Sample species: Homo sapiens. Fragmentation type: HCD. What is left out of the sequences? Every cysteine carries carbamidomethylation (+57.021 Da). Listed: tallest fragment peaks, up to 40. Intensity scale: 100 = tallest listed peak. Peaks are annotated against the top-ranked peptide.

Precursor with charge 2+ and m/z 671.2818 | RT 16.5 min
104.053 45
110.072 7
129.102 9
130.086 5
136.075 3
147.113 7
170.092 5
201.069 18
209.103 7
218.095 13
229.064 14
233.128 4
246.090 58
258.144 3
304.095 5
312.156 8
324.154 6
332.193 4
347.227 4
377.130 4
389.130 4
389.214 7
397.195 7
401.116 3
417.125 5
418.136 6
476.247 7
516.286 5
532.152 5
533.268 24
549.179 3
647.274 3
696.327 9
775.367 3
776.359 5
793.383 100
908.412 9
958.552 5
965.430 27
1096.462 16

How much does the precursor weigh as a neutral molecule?
The expression (m/z − 1.00728) × 2 evaluates to 1340.549 Da.

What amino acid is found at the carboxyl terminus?
K = lysine.

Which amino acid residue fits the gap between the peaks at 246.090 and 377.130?
The gap comes to 131.040. The residue that fits is methionine (M), residue mass 131.040.

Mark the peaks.
147.113 [y1], 332.193 [y3], 389.214 [y4], 476.247 [y5], 533.268 [y6], 696.327 [y7], 793.383 [y8], 397.195 [y8++], 908.412 [y9], 965.430 [y10], 1096.462 [y11], 246.090 [b2], 377.130 [b3], 549.179 [b5], 129.102 [y1-H2O], 130.086 [y1-NH3], 258.144 [y2-NH3], 775.367 [y8-H2O], 776.359 [y8-NH3], 229.064 [b2-NH3], 417.125 [b4-NH3], 532.152 [b5-NH3], 218.095 [a2], 304.095 [internal MGD], 418.136 [internal NMGD], 104.053 [M immonium], 136.075 [Y immonium]

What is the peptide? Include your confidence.
MNMGDPYGSGGQK (99%)

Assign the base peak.
The ion y8 accounts for m/z 793.383: the last 8 residues (PYGSGGQK), charge 1+.

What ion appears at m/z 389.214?
Ion y4 is the peak at m/z 389.214: the last 4 residues (GGQK), charge 1+.